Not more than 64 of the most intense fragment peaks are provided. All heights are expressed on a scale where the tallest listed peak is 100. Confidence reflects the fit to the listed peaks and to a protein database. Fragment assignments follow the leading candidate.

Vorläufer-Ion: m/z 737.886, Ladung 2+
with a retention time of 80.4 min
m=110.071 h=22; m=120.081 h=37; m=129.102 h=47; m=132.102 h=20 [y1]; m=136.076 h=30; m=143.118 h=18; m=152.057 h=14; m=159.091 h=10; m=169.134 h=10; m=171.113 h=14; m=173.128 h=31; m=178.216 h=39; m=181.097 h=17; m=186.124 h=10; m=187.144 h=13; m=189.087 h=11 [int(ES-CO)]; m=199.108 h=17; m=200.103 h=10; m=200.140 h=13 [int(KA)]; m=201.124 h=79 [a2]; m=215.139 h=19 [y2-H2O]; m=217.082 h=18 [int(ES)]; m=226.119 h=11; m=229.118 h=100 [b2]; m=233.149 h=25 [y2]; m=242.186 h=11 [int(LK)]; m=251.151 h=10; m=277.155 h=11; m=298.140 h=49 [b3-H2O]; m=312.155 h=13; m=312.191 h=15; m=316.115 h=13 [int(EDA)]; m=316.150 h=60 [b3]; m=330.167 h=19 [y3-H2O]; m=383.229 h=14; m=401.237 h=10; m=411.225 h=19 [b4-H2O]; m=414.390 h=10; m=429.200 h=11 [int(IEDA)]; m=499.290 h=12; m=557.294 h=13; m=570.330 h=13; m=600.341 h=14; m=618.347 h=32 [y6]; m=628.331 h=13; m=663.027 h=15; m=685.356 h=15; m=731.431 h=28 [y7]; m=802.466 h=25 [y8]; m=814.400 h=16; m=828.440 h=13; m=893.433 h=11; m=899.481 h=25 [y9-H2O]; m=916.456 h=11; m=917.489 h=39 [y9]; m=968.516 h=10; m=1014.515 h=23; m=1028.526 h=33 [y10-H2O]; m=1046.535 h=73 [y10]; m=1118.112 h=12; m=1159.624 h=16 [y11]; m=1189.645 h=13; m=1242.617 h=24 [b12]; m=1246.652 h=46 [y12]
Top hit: VESIEDALKAADTI
Reliability: secure, 99%
Modified residues: none | Explained intensity: 56% | Organism: Homo sapiens | Measured neutral mass: 1473.757 Da

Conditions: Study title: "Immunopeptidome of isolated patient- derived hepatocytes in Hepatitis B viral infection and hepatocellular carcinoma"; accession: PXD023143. Taxon: Homo sapiens. Sample details: extract: HLA-I bound peptides (immunoprecipitation). Prep note: protease digestion skipped. MS2 spectra: HCD, acquired on Orbitrap Fusion Lumos.